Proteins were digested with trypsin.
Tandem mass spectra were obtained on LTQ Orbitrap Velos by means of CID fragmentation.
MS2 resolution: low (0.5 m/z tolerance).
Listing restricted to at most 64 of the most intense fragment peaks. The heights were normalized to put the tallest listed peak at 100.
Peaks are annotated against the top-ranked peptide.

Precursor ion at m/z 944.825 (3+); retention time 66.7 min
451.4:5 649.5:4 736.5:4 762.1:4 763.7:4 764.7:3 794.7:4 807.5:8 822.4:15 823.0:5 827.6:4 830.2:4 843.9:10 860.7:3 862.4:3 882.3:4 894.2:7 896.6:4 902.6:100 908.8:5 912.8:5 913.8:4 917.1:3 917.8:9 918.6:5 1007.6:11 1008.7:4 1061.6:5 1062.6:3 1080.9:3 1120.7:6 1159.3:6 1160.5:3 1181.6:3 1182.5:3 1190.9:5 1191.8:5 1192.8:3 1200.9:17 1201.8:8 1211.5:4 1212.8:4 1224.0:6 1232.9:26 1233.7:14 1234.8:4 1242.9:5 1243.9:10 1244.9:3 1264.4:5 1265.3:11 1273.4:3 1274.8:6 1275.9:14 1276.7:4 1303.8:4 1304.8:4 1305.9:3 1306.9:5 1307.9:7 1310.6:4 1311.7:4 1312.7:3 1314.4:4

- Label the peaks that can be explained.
  451.4: y1; 736.5: y3; 807.5: y4; 1007.6: y6; 1120.7: y7; 1233.7: y8; 1304.8: y9; 843.9: y18+++; 1181.6: b8; 1310.6: b9; 918.6: y5-H2O; 1008.7: y6 isotope; 1234.8: y8 isotope; 1305.9: y9 isotope

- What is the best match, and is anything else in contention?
  1) (+42.01)-M(+15.99)DTSGK(+304.21)QAEAM(+15.99)ALLAEAERK(+304.21) (99%)

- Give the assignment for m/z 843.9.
  The ion y18+++ gives the peak at m/z 843.9; it corresponds to the last 18 residues (TSGKQAEAMALLAEAERK), charge 3+.

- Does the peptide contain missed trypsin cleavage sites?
  2, after K6 and R19.

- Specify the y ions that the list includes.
  y1, y3, y4, y6, y7, y8, y9 and y18.